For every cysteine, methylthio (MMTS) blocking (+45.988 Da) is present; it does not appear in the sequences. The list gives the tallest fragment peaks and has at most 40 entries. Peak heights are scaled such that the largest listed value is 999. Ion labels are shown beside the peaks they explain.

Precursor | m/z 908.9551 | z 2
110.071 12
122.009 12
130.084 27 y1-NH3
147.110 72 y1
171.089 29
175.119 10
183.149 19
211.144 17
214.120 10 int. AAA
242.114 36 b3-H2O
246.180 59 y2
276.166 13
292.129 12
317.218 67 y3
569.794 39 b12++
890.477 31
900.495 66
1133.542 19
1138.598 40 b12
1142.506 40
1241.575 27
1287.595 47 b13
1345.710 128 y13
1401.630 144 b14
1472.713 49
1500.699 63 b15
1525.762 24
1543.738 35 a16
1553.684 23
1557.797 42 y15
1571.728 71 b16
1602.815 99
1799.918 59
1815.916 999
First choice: STAPDTRPVAAACNVAVK
Reliability: 0.90
Other contenders: none found
Modifications: only the fixed ones
Calculated mass: 1815.8971 Da
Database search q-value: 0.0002
Source protein: Vitellogenin-like (AOXY_G13922, A0AAD8G1Q3)
Position in protein: 597-614

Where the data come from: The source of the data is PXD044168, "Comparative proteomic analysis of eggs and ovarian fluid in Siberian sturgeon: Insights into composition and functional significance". Sample origin: Acipenser baerii. For digestion, trypsin was used. Acquired on Orbitrap Exploris 480.